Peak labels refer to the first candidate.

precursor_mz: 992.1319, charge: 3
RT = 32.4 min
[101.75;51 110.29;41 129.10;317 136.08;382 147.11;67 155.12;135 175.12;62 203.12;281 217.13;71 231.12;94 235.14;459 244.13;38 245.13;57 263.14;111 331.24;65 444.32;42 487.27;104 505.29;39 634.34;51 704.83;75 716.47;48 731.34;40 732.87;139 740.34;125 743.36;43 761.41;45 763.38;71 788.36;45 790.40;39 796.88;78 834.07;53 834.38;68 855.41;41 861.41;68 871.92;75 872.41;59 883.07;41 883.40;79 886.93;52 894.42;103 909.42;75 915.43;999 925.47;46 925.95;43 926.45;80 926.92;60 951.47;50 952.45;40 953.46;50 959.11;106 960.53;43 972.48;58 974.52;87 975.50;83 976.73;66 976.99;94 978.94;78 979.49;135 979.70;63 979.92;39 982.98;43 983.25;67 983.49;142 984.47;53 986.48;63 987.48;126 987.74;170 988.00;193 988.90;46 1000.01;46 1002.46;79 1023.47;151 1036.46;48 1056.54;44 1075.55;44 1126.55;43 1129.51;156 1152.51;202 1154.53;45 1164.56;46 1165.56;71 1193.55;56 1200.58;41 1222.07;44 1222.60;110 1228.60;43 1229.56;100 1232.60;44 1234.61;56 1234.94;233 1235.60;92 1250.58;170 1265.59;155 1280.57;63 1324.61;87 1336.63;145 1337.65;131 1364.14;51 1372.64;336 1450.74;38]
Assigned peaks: 175.12 y1 | 505.29 y4 | 634.34 y5 | 763.38 y6 | 894.42 y7 | 1023.47 y8 | 1152.51 y9 | 1265.59 y10 | 1336.63 y11 | 732.87 y12++ | 871.92 y14++ | 978.94 y16++ | 1036.46 y17++ | 1129.51 y19++ | 1193.55 y20++ | 1222.07 y21++ | 1250.58 y22++ | 883.07 y23+++ | 1372.64 y24++ | 915.43 y24+++ | 959.11 y25+++ | 231.12 b2 | 855.41 b16++ | 1364.14 y24-NH3++ | 203.12 a2 | 986.48 p-NH3+++ | 487.27 internal-PFGGK | 136.08 imm. Y | 883.40 y23+++ isotope
Best hit: VMPFGGKGEDVDYDKALEEMEEMKAR (prob. 0.99)
Modifications: none
Molecular formula: C127H200N32O44S3
Mass error: +6.1 ppm
Protein match: Putative arsenical pump-driving ATPase (arsA, Q6M0V5)
Location: 197-222
Species: Methanococcus maripaludis
Order not fixed by the main ion series: G8-E9, V11-D12, Y13-D14, M23-A25

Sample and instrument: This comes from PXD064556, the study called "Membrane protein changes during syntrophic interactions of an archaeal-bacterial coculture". The study's record names Nitratidesulfovibrio vulgaris str. Hildenborough and Methanococcus maripaludis S2. The sample: treatment: monoculture; material: whole cells; medium: CCMA medium, anaerobic, 37 °C; time: stationary phase. Enzymatic digestion was performed using trypsin. Instrument: Orbitrap Exploris 480 (fragmentation by HCD).